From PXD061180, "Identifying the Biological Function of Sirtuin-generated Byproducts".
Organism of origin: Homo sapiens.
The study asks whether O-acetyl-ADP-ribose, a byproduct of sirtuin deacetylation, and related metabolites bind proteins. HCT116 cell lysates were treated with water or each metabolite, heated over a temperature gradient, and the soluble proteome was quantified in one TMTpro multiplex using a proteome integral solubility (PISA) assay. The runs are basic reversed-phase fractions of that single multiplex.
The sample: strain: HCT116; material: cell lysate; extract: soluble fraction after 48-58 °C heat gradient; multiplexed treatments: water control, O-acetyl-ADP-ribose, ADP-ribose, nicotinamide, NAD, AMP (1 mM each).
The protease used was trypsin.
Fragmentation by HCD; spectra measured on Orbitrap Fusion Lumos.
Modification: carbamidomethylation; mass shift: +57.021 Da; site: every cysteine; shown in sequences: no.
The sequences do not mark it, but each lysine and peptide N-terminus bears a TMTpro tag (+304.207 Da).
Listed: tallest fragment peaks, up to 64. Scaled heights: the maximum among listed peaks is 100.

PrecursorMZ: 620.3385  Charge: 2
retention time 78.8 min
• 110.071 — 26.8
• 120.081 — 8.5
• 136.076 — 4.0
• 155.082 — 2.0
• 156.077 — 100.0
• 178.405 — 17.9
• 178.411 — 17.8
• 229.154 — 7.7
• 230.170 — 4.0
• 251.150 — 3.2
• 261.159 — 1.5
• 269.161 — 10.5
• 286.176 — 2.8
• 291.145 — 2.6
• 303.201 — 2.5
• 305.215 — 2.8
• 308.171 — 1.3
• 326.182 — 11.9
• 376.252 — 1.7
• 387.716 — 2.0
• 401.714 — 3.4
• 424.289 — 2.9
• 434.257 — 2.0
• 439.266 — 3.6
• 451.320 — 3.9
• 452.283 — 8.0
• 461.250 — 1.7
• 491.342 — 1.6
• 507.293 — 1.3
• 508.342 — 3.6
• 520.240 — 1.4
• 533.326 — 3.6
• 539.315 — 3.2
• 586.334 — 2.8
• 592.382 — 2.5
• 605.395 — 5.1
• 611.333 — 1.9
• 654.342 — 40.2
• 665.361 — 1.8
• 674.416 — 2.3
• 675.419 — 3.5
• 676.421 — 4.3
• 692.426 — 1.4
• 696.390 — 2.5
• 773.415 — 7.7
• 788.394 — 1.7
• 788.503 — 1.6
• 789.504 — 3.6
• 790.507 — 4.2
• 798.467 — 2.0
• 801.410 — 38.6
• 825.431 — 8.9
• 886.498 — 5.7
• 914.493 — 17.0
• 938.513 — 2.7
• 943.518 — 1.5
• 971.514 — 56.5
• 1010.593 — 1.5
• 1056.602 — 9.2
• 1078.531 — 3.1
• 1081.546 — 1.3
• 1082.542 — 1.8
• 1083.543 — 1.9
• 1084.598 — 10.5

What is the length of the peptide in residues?
Peptide length = 8 residues.

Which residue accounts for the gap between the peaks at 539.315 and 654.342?
Taking the difference yields 115.027, in agreement with aspartate (D), residue mass 115.027.

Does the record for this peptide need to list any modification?
Nope.

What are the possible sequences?
1. FSDFLGLH | high, 99%

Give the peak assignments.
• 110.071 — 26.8 [Imm-H]
• 120.081 — 8.5 [Imm-F]
• 136.076 — 4.0 [n/a]
• 155.082 — 2.0 [n/a]
• 156.077 — 100.0 [y1]
• 178.405 — 17.9 [n/a]
• 178.411 — 17.8 [n/a]
• 229.154 — 7.7 [n/a]
• 230.170 — 4.0 [n/a]
• 251.150 — 3.2 [y2-H2O]
• 261.159 — 1.5 [internal FL]
• 269.161 — 10.5 [y2]
• 286.176 — 2.8 [n/a]
• 291.145 — 2.6 [n/a]
• 303.201 — 2.5 [n/a]
• 305.215 — 2.8 [intact tag]
• 308.171 — 1.3 [y3-H2O]
• 326.182 — 11.9 [y3]
• 376.252 — 1.7 [n/a]
• 387.716 — 2.0 [n/a]
• 401.714 — 3.4 [n/a]
• 424.289 — 2.9 [a1]
• 434.257 — 2.0 [n/a]
• 439.266 — 3.6 [y4]
• 451.320 — 3.9 [n/a]
• 452.283 — 8.0 [b1]
• 461.250 — 1.7 [n/a]
• 491.342 — 1.6 [n/a]
• 507.293 — 1.3 [n/a]
• 508.342 — 3.6 [n/a]
• 520.240 — 1.4 [n/a]
• 533.326 — 3.6 [n/a]
• 539.315 — 3.2 [b2]
• 586.334 — 2.8 [y5]
• 592.382 — 2.5 [n/a]
• 605.395 — 5.1 [n/a]
• 611.333 — 1.9 [parent-H2O²⁺]
• 654.342 — 40.2 [b3]
• 665.361 — 1.8 [n/a]
• 674.416 — 2.3 [n/a]
• 675.419 — 3.5 [n/a]
• 676.421 — 4.3 [n/a]
• 692.426 — 1.4 [n/a]
• 696.390 — 2.5 [n/a]
• 773.415 — 7.7 [a4]
• 788.394 — 1.7 [y7]
• 788.503 — 1.6 [n/a]
• 789.504 — 3.6 [n/a]
• 790.507 — 4.2 [n/a]
• 798.467 — 2.0 [n/a]
• 801.410 — 38.6 [b4]
• 825.431 — 8.9 [n/a]
• 886.498 — 5.7 [a5]
• 914.493 — 17.0 [b5]
• 938.513 — 2.7 [n/a]
• 943.518 — 1.5 [a6]
• 971.514 — 56.5 [b6]
• 1010.593 — 1.5 [n/a]
• 1056.602 — 9.2 [a7]
• 1078.531 — 3.1 [n/a]
• 1081.546 — 1.3 [n/a]
• 1082.542 — 1.8 [n/a]
• 1083.543 — 1.9 [n/a]
• 1084.598 — 10.5 [b7]

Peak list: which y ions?
y1, y2, y3, y4, y5 and y7.

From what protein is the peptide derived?
Sorting nexin-2 (SNX2, O60749), residues 184 to 191.